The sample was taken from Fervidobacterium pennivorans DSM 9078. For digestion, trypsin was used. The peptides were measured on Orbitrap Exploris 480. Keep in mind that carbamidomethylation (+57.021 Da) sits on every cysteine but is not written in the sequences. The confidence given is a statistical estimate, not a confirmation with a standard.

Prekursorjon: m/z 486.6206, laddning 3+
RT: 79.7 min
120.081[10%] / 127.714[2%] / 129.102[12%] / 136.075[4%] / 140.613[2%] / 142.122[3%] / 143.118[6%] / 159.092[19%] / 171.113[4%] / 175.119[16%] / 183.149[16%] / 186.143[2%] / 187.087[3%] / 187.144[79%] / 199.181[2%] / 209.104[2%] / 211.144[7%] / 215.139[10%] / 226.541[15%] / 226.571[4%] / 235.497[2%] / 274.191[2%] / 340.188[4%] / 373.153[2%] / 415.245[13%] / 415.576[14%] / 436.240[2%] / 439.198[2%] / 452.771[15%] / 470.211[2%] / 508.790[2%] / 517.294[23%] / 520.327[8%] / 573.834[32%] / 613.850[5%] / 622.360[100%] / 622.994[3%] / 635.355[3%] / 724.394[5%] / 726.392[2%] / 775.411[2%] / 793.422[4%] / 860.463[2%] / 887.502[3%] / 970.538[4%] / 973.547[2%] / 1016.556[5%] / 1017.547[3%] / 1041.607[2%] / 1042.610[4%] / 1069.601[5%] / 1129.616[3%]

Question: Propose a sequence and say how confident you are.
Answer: TLPLELRDFVVR
Match confidence: secure

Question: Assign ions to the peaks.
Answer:
y1: 175.119
y2: 274.191
y4: 520.327
y5: 635.355
y7++: 452.771
y8++: 517.294
y9++: 573.834
y10++: 622.360
y10+++: 415.245
b2: 215.139
y7-NH3: 887.502
y8-NH3: 1016.556
y10-NH3++: 613.850
a2: 187.144
int. LP-CO: 183.149
int. LP: 211.144
int. PLE: 340.188
int. PLELRD: 724.394
immonium F: 120.081
y10+++ isotope: 415.576